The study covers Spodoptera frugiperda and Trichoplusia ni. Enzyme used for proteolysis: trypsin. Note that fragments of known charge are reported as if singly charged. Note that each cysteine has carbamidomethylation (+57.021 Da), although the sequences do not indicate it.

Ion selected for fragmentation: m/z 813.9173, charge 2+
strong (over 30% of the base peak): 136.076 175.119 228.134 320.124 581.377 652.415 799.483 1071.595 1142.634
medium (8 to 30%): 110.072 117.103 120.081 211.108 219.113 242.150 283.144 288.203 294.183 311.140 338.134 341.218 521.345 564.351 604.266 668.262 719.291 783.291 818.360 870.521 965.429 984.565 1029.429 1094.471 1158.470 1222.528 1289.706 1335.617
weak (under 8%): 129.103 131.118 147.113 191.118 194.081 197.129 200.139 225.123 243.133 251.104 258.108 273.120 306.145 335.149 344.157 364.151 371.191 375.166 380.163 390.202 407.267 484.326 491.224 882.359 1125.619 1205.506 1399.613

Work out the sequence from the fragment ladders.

The precursor ion at m/z 813.9173 carries charge 2+, so its neutral mass is 1625.820 Da.

y ladder as read from the C-terminus, with water plus a proton (19.018) as the base:
y1 175.119: +156.101 = R
y2 288.203: +113.084 = L/I
y4 484.326: +196.123 = possibly P + V
y5 581.377: +97.051 = P
y6 652.415: +71.038 = A
y7 799.483: +147.068 = F
y8 870.521: +71.038 = A
y9 984.565: +114.044 = N
y10 1071.595: +87.030 = S
y11 1142.634: +71.039 = A
y12 1289.706: +147.072 = F
Delta (MH+ - last y): 337.12 = a stretch that the mass alone does not identify

What the steps support is <gap 337.12>FASNAFAP<gap 196.123>LR; they leave the rest open. Any L could be I.

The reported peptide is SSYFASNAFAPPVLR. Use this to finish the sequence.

- SSY: calculated 337.127, observed 337.12
- PV: calculated 196.121, observed 196.123
The peptide's calculated mass is 1625.820 Da.

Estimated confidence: high
Ion assignments:
ion	m/z
y1+ +R	175.119
y2+ +L	288.203
y4+ +PV	484.326
y5+ +P	581.377
y6+ +A	652.415
y7+ +F	799.483
y8+ +A	870.521
y9+ +N	984.565
y10+ +S	1071.595
y11+ +A	1142.634
y12+ +F	1289.706
b3+ +SSY	338.134
y5-NH3+	564.351
b3-H2O+	320.124
b10-NH3+	1029.429
internal FA-CO	191.118
internal PV	197.129
internal FA	219.113
internal SY	251.104
internal ASN	273.120
internal YF-CO	283.144
internal PPV	294.183
internal FAS	306.145
internal YF	311.140
internal ASNA	344.157
internal PPVL	407.267
Imm-F	120.081
Imm-Y	136.076